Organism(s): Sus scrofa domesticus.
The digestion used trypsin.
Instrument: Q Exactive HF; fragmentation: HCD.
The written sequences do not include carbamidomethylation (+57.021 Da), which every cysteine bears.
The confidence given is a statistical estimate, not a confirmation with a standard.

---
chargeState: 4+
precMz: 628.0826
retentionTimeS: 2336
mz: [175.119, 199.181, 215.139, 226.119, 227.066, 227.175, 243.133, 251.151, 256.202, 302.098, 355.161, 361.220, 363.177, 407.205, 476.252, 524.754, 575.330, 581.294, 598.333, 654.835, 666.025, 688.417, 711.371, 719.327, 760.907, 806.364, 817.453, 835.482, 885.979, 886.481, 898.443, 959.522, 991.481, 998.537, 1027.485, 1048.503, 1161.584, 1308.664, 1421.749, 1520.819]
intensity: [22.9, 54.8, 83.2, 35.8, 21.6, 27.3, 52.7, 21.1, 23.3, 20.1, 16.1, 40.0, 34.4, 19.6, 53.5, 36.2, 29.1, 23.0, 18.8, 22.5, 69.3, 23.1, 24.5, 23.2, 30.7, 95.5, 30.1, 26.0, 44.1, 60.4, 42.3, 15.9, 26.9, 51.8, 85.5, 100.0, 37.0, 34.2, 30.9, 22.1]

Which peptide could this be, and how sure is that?
IEDGVPQHLVLFLGGKSQDDVSR
ID confidence: 99%

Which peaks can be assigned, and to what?
175.119: y1, 215.139: a2, 226.119: internal PQ, 243.133: b2, 251.151: internal HL, 302.098: internal EDG, 361.220: y3, 363.177: internal PQH, 476.252: y4, 524.754: y10(2+), 575.330: internal PQHLV, 581.294: y11(2+), 654.835: y12(2+), 666.025: y18(3+), 688.417: internal PQHLVL, 711.371: y13(2+), 719.327: y6, 760.907: y14(2+), 806.364: y7, 817.453: y15(2+), 885.979: y16(2+), 886.481: y16(2+) isotope, 991.481: y9, 998.537: y18(2+), 1048.503: y10, 1161.584: y11, 1308.664: y12, 1421.749: y13, 1520.819: y14

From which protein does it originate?
Collagen alpha-3(VI) chain (COL6A3, A0A8D0XST9), residues 1535 to 1557 (shared; other genes: 96).

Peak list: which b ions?
b2.